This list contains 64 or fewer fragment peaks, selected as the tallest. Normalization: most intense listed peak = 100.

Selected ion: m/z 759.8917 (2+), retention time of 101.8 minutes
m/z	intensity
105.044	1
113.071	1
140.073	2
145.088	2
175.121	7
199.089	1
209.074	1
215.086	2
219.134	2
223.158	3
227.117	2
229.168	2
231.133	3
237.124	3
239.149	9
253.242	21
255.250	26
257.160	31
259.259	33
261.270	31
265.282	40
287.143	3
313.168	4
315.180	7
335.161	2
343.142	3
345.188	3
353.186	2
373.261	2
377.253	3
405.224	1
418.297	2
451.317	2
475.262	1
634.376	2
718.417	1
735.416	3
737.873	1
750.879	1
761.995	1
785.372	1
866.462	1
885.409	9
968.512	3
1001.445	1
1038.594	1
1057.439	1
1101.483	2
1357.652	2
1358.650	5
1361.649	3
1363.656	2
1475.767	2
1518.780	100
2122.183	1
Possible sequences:
#1 (tmtpro)-LTDTMTFTER: 0.90
Elemental formula: C59[13C]7H108N14[15N]2O22S | Precursor error: -2.1 ppm | Matched intensity: 32% | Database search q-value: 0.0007 | Order not shown by the fragments: T2-D3, T6-E9
Peak labels:
105.044	1	unassigned
113.071	1	unassigned
140.073	2	unassigned
145.088	2	unassigned
175.121	7	y1
199.089	1	unassigned
209.074	1	unassigned
215.086	2	unassigned
219.134	2	unassigned
223.158	3	unassigned
227.117	2	unassigned
229.168	2	unassigned
231.133	3	unassigned
237.124	3	unassigned
239.149	9	unassigned
253.242	21	unassigned
255.250	26	unassigned
257.160	31	unassigned
259.259	33	unassigned
261.270	31	unassigned
265.282	40	unassigned
287.143	3	unassigned
313.168	4	unassigned
315.180	7	unassigned
335.161	2	unassigned
343.142	3	unassigned
345.188	3	unassigned
353.186	2	unassigned
373.261	2	unassigned
377.253	3	unassigned
405.224	1	unassigned
418.297	2	b1
451.317	2	unassigned
475.262	1	unassigned
634.376	2	b3
718.417	1	unassigned
735.416	3	b4
737.873	1	unassigned
750.879	1	precursor-H2O++
761.995	1	unassigned
785.372	1	unassigned
866.462	1	b5
885.409	9	y7
968.512	3	unassigned
1001.445	1	unassigned
1038.594	1	unassigned
1057.439	1	unassigned
1101.483	2	y9
1357.652	2	unassigned
1358.650	5	unassigned
1361.649	3	unassigned
1363.656	2	unassigned
1475.767	2	unassigned
1518.780	100	precursor
2122.183	1	unassigned

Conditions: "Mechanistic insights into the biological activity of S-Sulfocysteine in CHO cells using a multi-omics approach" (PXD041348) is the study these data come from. Sample species: Cricetulus griseus. The proteins underwent trypsin digestion. Instrument for these spectra: timsTOF Pro.